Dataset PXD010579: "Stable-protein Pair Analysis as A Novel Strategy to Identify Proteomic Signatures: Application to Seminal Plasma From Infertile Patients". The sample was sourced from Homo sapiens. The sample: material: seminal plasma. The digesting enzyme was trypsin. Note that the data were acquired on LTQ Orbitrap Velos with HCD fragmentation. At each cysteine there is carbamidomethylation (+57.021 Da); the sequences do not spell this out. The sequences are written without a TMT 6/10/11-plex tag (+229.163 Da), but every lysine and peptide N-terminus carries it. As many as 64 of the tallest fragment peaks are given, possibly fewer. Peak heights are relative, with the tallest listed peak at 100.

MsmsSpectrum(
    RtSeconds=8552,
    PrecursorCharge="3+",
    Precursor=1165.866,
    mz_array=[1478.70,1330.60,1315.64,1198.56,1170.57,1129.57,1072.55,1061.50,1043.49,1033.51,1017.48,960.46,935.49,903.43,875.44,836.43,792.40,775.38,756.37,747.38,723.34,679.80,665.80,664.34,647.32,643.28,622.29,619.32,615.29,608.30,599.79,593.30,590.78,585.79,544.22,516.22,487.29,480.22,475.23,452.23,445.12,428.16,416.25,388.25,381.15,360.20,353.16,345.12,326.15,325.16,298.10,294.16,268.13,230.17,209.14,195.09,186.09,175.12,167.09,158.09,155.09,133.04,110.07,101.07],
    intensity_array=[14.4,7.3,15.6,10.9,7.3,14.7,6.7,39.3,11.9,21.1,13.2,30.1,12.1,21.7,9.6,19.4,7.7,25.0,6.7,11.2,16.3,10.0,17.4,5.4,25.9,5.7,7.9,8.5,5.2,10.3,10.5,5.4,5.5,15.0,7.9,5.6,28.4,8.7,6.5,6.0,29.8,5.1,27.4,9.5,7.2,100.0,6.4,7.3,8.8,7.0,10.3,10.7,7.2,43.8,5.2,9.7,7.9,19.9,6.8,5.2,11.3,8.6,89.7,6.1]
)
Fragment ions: y1 +R 175.12, y3 +GQ 360.20, y4 +D 475.23, y5 +F 622.29, y6 +T 723.34, y7 +I 836.43, y8 +V 935.49, y9 +H 1072.55, y10 +G 1129.57, y12 +GE 1315.64, y13 +Y 1478.70, b1 +W 416.25, b2 +A 487.29, b3 +C 647.32, b4 +Q 775.38, b5 +Q 903.43, b6 +G 960.46, b7 +T 1061.50, b8 +H 1198.56, b8(2+) 599.79, b9(2+) +C 679.80, b21(2+) 1330.60, y1-NH3 158.09, b7-H2O 1043.49, b8-H2O(2+) 590.78, a1 388.25, a3 619.32, a4 747.38, a5 875.44, a7 1033.51, a8 1170.57, int. GH-CO 167.09, int. QG 186.09, int. GH 195.09, int. GHV 294.16, int. HC 298.10, int. CPS 345.12, int. GEGH 381.15, imm(Q) 101.07, imm(H) 110.07, imm(C(cam)) 133.04, whole tag 230.17
Best hit: WACQQGTHCPSTCTLYGEGHVITFDGQR
Estimated probability: 0.99
Runners-up: none in contention
Modified residues: only the fixed ones
Monoisotopic mass: 3494.5757 Da
Intensity explained: 79%
Bond coverage: 20 of 27
Protein: Mucin-6 (MUC6, Q6W4X9)
Species: Homo sapiens
Order taken from the database: P10-L15, G17-E18, G26-Q27